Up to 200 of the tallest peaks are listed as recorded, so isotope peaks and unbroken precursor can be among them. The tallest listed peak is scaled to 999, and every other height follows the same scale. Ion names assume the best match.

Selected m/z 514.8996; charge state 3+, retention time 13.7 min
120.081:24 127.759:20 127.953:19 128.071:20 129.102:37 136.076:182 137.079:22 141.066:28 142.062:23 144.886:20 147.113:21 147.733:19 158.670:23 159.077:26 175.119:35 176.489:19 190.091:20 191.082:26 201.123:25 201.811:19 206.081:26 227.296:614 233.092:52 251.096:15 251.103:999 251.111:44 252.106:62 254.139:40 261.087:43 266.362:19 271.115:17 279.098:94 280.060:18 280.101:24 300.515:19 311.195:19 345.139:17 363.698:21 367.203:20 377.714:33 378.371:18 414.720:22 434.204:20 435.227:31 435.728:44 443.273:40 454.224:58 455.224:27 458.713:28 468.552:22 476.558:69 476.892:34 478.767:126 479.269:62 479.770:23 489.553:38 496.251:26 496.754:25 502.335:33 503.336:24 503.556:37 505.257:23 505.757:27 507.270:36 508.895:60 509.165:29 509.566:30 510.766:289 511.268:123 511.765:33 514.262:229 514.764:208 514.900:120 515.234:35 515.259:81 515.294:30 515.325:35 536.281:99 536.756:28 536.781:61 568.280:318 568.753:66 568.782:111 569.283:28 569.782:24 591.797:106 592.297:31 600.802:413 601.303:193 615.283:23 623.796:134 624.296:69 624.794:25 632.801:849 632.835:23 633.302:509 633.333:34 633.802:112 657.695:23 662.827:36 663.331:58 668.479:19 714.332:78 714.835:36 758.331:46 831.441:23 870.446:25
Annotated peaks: 147.113 (y1 +K), 507.270 (y4 +M[Oxidation]RG), 254.139 (y4^2), 454.224 (y7^2 +RED), 510.766 (y8^2 +L), 568.280 (y9^2 +D), 632.801 (y10^2 +E), 714.332 (y11^2 +Y), 476.558 (y11^3), 279.098 (b2 +DY), 129.102 (y1-H2O), 443.273 (y4-CH4SO), 478.767 (y8-CH4SO^2), 536.281 (y9-CH4SO^2), 600.802 (y10-CH4SO^2), 623.796 (y10-H2O^2), 261.087 (b2-H2O), 251.103 (a2), 508.895 (p-H2O^3), 514.900 (p^3), 514.262 (int. EDLR), 136.076 (imm. Y), 137.079 (imm. Y isotope), 252.106 (a2 isotope), 280.101 (b2 isotope), 476.892 (y11^3 isotope), 479.269 (y8-CH4SO^2 isotope), 479.770 (y8-CH4SO^2 2nd isotope), 511.268 (y8^2 isotope), 511.765 (y8^2 2nd isotope), 515.234 (p^3 isotope), 536.781 (y9-CH4SO^2 isotope), 568.782 (y9^2 isotope), 569.283 (y9^2 2nd isotope), 569.782 (y9^2 3rd isotope), 601.303 (y10-CH4SO^2 isotope), 624.296 (y10-H2O^2 isotope), 624.794 (y10-H2O^2 2nd isotope), 633.302 (y10^2 isotope), 633.802 (y10^2 2nd isotope), 714.835 (y11^2 isotope)
Sequence: DYEDLREDM[Oxidation]RGK (0.99)
Modified residues: oxidation on M9
Calculated mass: 1541.6780 Da
Share of listed intensity explained: 69%
Bonds covered: 7 of 11
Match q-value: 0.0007
Protein match: Laminin subunit gamma-1 (LAMC1, P11047)
Location: 1306-1317
Stretches of unproven order: R6-D8, M9-G11

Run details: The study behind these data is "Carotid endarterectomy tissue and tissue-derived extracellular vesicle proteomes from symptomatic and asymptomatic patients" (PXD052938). The sample was obtained from Homo sapiens. The protease here was trypsin. Instrument: Orbitrap Exploris 480; fragmentation: HCD.